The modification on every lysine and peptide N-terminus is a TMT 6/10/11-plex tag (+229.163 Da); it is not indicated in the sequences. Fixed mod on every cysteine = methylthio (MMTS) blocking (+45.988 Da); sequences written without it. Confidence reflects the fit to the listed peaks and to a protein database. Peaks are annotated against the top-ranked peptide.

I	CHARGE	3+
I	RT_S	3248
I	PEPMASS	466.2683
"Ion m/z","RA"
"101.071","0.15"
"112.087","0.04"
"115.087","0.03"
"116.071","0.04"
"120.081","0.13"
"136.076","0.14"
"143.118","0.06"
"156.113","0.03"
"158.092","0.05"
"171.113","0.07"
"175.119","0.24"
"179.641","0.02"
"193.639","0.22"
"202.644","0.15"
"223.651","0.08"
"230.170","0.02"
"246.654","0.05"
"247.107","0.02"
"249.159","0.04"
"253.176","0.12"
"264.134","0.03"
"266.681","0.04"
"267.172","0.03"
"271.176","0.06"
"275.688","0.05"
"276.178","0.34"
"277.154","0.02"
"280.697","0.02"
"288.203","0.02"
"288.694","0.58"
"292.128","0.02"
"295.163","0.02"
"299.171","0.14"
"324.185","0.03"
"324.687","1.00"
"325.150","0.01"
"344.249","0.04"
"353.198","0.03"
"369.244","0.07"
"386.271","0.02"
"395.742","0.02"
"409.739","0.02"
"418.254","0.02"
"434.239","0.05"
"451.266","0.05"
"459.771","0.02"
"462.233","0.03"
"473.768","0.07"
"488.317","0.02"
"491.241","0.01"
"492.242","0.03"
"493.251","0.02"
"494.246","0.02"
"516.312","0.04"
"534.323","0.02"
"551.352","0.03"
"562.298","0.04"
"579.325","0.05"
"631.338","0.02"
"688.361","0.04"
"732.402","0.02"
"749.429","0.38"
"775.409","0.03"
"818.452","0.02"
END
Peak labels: 175.12 -> y1 +R | 288.20 -> y2 +L | 451.27 -> y3 +Y | 579.33 -> y4 +Q | 749.43 -> y6 +GL | 386.27 -> b1 +R | 193.64 -> b1(2+) | 267.17 -> b2(2+) +F | 324.69 -> b3(2+) +N[Deamidated] | 353.20 -> b4(2+) +G | 409.74 -> b5(2+) +L | 473.77 -> b6(2+) +Q | 158.09 -> y1-NH3 | 271.18 -> y2-NH3 | 434.24 -> y3-NH3 | 562.30 -> y4-NH3 | 732.40 -> y6-NH3 | 516.31 -> b2-NH3 | 631.34 -> b3-NH3 | 688.36 -> b4-NH3 | 143.12 -> internal-GL-CO | 171.11 -> internal-GL | 249.16 -> internal-YL-CO | 264.13 -> internal-QY-CO | 277.15 -> internal-YL | 292.13 -> internal-QY | 299.17 -> internal-GLQ | 462.23 -> internal-GLQY | 101.07 -> immonium Q | 112.09 -> immonium R-NH3 | 120.08 -> immonium F | 136.08 -> immonium Y | 230.17 -> intact tag
Peptide candidates: {"RFN[Deamidated]GLQYLR": "secure"}
Elemental formula: C61[13C]4H102N17[15N]O16
Calculated mass: 1395.7826 Da
Explained intensity: 63%
Backbone bonds with an ion: 8 of 8
Neutral mass: 1395.783 Da

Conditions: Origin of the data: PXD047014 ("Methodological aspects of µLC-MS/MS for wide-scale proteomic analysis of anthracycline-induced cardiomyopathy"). Taxon: Oryctolagus cuniculus. Sample conditions: strain: New Zealand White; material: left ventricular myocardium; tmt channels: daunorubicin-treated and saline control, 3 animals each. Digestion protease: trypsin. The instrument was Q Exactive, and the fragmentation method was HCD.